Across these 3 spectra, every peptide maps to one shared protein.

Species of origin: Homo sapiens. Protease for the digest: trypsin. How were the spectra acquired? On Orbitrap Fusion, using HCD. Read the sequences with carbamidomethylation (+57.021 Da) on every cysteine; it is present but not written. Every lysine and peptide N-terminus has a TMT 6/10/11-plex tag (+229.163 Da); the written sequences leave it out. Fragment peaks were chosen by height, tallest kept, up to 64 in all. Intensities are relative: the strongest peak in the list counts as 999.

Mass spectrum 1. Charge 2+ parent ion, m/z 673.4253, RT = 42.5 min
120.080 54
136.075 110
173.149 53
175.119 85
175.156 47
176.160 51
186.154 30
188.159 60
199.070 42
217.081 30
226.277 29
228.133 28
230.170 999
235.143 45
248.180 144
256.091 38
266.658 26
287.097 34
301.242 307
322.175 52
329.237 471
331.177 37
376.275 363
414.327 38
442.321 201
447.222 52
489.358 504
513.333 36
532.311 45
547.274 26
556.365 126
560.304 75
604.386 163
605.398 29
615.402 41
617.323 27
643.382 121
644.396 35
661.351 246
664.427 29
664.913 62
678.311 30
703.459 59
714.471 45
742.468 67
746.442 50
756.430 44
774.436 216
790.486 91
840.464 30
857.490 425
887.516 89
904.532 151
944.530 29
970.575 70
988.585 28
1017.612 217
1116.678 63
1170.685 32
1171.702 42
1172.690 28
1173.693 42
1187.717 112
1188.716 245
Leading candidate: VINSVDIK, probability 99%
Annotated peaks:
mz,ion
376.275,y(1)
489.358,y(2)
604.386,y(3)
703.459,y(4)
790.486,y(5)
904.532,y(6)
1017.612,y(7)
329.237,b(1)
442.321,b(2)
556.365,b(3)
742.468,b(5)
857.490,b(6)
970.575,b(7)
840.464,b(6)-17
301.242,a(1)
414.327,a(2)
714.471,a(5)
664.913,parent-17(2+)
228.133,int(IN)
230.170,tag ion

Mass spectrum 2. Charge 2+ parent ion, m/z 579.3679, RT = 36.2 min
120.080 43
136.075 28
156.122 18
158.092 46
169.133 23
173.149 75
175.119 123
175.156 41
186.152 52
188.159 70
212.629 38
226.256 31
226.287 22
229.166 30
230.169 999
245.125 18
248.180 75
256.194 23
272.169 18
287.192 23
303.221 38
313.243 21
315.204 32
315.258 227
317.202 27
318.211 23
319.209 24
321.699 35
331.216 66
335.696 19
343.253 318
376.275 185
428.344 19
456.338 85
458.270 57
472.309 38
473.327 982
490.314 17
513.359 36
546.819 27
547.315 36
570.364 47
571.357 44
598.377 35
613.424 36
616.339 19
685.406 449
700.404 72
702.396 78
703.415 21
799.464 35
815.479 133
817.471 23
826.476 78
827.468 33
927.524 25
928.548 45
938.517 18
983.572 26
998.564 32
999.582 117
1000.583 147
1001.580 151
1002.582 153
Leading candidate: IIGGDPK, probability 90%
Annotated peaks:
mz,ion
376.275,y(1)
473.327,y(2)
702.396,y(5)
815.479,y(6)
343.253,b(1)
456.338,b(2)
513.359,b(3)
685.406,b(5)
315.258,a(1)
428.344,a(2)
570.364,parent-18(2+)
230.169,tag ion

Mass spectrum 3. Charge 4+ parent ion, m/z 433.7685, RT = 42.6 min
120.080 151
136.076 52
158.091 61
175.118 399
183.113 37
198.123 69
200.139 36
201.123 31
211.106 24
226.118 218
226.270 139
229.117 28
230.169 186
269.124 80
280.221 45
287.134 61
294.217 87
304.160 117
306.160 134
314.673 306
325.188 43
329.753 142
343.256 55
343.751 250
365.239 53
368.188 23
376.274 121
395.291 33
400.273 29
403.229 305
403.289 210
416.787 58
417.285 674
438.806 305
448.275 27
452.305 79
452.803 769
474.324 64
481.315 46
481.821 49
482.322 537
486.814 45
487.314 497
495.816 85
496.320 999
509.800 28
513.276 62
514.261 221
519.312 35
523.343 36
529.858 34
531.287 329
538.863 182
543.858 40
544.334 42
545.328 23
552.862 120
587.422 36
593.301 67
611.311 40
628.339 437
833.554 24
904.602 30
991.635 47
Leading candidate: KVFASLPQVER, probability 99%
Annotated peaks:
mz,ion
175.118,y(1)
304.160,y(2)
403.229,y(3)
531.287,y(4)
628.339,y(5)
314.673,y(5)(2+)
587.422,b(1)
294.217,b(1)(2+)
343.751,b(2)(2+)
417.285,b(3)(2+)
904.602,b(4)
452.803,b(4)(2+)
991.635,b(5)
496.320,b(5)(2+)
552.862,b(6)(2+)
158.091,y(1)-17
287.134,y(2)-17
513.276,y(4)-18
514.261,y(4)-17
611.311,y(5)-17
306.160,y(5)-17(2+)
487.314,b(5)-18(2+)
543.858,b(6)-18(2+)
183.113,int(SL-18)
198.123,int(PQ-28)
201.123,int(SL)
211.106,int(VE-18)
226.118,int(PQ)
229.117,int(VE)
325.188,int(PQV)
120.080,immonium F
230.169,tag ion

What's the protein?
WD repeat-containing protein 1 (WDR1, O75083).

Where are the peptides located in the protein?
KVFASLPQVER (7-17), IIGGDPK (22-28), VINSVDIK (148-155).

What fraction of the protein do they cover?
Sequence coverage is 4% (26 of 606 residues).